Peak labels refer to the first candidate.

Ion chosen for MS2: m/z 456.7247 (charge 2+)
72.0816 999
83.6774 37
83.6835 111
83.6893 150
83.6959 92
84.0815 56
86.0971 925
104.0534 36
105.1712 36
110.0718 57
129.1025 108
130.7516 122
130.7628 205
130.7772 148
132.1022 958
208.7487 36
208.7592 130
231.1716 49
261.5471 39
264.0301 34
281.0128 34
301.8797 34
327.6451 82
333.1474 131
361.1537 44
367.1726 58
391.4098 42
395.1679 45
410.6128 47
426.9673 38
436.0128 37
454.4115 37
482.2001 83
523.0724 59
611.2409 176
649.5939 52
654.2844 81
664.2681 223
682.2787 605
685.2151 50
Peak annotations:
y1	132.10
y2	231.17
b4	367.17
b5	482.20
b6	611.24
b7	682.28
b7-H2O	664.27
a7	654.28
imm. V	72.08
imm. L/I	86.10
imm. H	110.07
Sequence: TAGHDEAVL [very strong]
Modifications: none
Elemental formula: C38H61N11O15
Monoisotopic mass: 911.4349 Da
Precursor mass error: -0.0 ppm
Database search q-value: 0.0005
Protein: VPS10 domain-containing receptor SorCS2 (SORCS2, Q96PQ0)
Location: 857-865

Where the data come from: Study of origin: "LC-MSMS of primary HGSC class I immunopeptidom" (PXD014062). Taxonomy: Homo sapiens. Survey of the MHC class I immunopeptidome of primary high-grade serous ovarian cancer tumors to find tumor-specific antigens, including those from non-exonic and aberrantly expressed sequences. Each tumor was analysed separately, with some tumors injected twice; there are no treatment or control groups. The sample: material: ovarian tumor tissue; clinical group: high-grade serous ovarian carcinoma; extract: MHC class I immunoprecipitated peptides (W6/32). Sample preparation did not include digestion with a protease. The peptides were measured on Q Exactive HF.